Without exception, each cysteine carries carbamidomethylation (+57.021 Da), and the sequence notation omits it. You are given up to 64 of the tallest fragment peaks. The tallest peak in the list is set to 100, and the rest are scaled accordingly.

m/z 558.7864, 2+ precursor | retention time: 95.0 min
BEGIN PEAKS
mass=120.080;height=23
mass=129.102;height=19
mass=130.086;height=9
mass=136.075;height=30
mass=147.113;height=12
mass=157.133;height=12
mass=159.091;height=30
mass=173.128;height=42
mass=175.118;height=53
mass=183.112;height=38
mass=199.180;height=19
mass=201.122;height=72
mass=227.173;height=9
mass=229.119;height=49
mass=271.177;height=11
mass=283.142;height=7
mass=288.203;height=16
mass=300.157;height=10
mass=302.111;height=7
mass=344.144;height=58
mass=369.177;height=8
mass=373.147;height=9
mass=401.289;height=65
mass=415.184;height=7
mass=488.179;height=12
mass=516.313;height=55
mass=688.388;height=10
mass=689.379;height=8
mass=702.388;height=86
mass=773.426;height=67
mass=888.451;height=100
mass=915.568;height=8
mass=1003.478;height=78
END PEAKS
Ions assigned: [(175.118, "y1"), (288.203, "y2"), (401.289, "y3"), (516.313, "y4"), (702.388, "y5"), (773.426, "y6"), (888.451, "y7"), (1003.478, "y8"), (229.119, "b2"), (344.144, "b3"), (415.184, "b4"), (271.177, "y2-NH3"), (201.122, "a2"), (199.180, "internal LL-CO"), (227.173, "internal LL"), (302.111, "internal WD"), (373.147, "internal DAW"), (488.179, "internal DDAW"), (159.091, "W immonium")]
Best hit: LDDAWDLLR - near certain, 99%
Monoisotopic mass: 1115.5611 Da
Explained intensity: 77%
Bonds covered: 8 of 8
Precursor neutral mass: 1115.558 Da

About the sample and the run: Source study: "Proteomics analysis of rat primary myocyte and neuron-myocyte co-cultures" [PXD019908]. Taxonomy: Rattus norvegicus. For digestion, trypsin was used. What were the spectra measured on? Q Exactive.